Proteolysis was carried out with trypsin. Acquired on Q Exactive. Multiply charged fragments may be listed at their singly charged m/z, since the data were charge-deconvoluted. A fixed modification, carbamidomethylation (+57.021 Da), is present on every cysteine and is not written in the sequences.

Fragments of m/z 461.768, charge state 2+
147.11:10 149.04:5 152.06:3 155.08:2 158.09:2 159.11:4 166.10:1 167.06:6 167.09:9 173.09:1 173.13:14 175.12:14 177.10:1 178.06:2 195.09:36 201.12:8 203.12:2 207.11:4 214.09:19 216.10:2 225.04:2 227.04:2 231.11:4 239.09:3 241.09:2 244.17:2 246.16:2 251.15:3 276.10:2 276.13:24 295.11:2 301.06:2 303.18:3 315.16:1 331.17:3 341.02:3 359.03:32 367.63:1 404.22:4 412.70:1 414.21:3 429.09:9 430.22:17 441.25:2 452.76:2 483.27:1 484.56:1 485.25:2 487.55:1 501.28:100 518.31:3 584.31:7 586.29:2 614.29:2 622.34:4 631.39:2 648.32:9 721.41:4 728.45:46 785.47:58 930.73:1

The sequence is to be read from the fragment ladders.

Precursor: m/z 461.768; charge: 2+; neutral mass: 921.521 Da.

From a start of water plus a proton (19.018), the y ions read from the C-terminal end:
y1 175.12: +156.10 = R
y ion 631.39: +456.27 = a gap of unknown composition
y ion 728.45: +97.06 = P
y ion 785.47: +57.02 = G
Gap between the last y ion and the whole peptide (MH+): 137.06 = H

b ladder as read from the N-terminus, with a proton (1.007) as the base:
b2 195.09: +194.08 = perhaps G + H (order unknown)
b ion 518.31: +323.22 = a gap of unknown composition
Last b -> MH+ - H2O (whole peptide): 386.21 = a gap of unknown composition

Joining the ladders at b 518.31 and y 631.39: 226.16 = perhaps L/I + L/I
Joining the ladders at b 518.31 and y 175.12: 230.11 = perhaps E + T, or M + V (order unknown)

So far the sequence reads HGP<gap 226.16><gap 230.11>R, with masses in place of the unread parts.

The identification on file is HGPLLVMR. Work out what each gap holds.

LL accounts for the 226.16 gap (calc. 226.168).
VM accounts for the 230.11 gap (calc. 230.109).
Calculated mass 921.522 Da; observed 921.521 Da.

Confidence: secure, 99%
Assigned peaks: 155.08 int GP | 158.09 y1-17 | 167.09 a2 | 175.12 y1 | 195.09 b2 | 203.12 b4^2 | 251.15 y4-17^2 | 452.76 precursor-18^2 | 518.31 b5 | 631.39 y5 | 728.45 y6 | 785.47 y7